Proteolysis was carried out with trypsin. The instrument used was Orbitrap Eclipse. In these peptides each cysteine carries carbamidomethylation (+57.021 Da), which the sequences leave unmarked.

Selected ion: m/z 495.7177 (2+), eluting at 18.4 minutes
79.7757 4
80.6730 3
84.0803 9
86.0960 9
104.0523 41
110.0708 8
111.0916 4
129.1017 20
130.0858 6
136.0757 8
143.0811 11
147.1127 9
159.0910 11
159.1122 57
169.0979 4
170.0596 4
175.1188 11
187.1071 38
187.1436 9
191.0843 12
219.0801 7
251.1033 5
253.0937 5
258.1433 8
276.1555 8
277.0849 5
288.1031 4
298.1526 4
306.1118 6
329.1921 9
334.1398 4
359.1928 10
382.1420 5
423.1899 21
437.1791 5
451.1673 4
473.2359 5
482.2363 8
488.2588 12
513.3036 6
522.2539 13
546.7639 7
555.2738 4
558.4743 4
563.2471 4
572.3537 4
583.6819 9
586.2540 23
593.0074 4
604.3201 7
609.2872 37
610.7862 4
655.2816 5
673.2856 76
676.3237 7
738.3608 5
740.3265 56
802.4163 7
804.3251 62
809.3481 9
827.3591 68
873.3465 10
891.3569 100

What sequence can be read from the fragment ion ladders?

Precursor m/z 495.7177 at 2+ works out to 989.421 Da neutral mass.

y ions in order from the C-terminus, measured from water plus a proton (19.018):
y1 147.1127: +128.0949 = K
y2 276.1555: +129.0428 = E
y3 423.1899: +147.0344 = M(+15.99)
y4 586.2540: +163.0641 = Y
y5 673.2856: +87.0316 = S
y6 804.3251: +131.0395 = M
y7 891.3569: +87.0318 = S
The last y ion falls 99.07 short of MH+, which corresponds to V

VSMSYM[Oxidation]EK matches; calculated mass 989.420 Da.

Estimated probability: 0.99
Ion assignments: 891.3569 is y7, 673.2856 is y5, 827.3591 is y7-CH4SO, 804.3251 is y6, 159.1122 is a2, 740.3265 is y6-CH4SO, 104.0523 is immonium M, 187.1071 is b2, 609.2872 is y5-CH4SO, 586.2540 is y4, 423.1899 is y3, 129.1017 is y1-H2O, 522.2539 is y4-CH4SO, 191.0843 is internal SM-CO, 873.3465 is y7-H2O, 359.1928 is y3-CH4SO, 84.0803 is immonium K-NH3, 147.1127 is y1, 276.1555 is y2, 258.1433 is y2-H2O, 136.0757 is immonium Y, 219.0801 is internal SM, 130.0858 is y1-NH3, 306.1118 is internal SMS, 437.1791 is y7-H2O++, 277.0849 is internal M[Oxidation]E, 382.1420 is internal MSY, 251.1033 is internal SY, 288.1031 is internal SMS-H2O, 169.0979 is b2-H2O